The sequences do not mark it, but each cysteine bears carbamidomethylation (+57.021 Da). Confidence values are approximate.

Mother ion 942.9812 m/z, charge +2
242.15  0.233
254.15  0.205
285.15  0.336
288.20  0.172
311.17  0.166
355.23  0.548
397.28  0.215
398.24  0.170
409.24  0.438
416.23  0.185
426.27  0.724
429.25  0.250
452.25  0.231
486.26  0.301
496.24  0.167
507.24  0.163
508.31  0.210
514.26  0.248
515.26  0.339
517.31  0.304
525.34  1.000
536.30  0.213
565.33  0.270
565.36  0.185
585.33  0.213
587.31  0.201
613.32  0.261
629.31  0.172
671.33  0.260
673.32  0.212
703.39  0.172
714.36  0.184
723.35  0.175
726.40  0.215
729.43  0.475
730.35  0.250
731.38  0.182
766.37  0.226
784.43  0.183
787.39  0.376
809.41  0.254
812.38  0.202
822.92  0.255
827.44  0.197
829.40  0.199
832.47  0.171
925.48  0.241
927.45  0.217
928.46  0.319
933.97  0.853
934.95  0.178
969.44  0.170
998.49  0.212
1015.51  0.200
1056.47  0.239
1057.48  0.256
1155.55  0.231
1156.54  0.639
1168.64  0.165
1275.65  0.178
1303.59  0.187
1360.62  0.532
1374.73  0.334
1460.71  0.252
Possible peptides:
1) QLLAVGFNDGSLSMFTGK (weak, 50%)
2) QLLAVGFNDGSISMFTGK (weak, 50%)
I/L variants: identical fragment masses.
Neutral mass: 1883.948 Da
Assignments, assuming the first:
525.34 → b5
933.97 → p-H2O++
426.27 → b4
1156.54 → y11
355.23 → b3
1360.62 → y13
729.43 → b7
409.24 → b4-NH3
565.33 → b6-NH3
730.35 → y14++
242.15 → b2
452.25 → y4
766.37 → y7-NH3
927.45 → y9
397.28 → internal-LLAV
998.49 → b10-NH3
508.31 → b5-NH3
1015.51 → b10
1303.59 → y12
Probable co-eluting peptide: NIGIFWVSCEAGTYIR [z=2] - b3 285.15, y2 288.20, b4 398.24, b6 731.38, y7 809.41, y8 969.44, y9 1056.47, y10 1155.55

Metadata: The sample was taken from Adineta vaga. The sample: material: whole animal soluble protein extract. The proteins were cleaved with trypsin. Instrument | timsTOF Pro.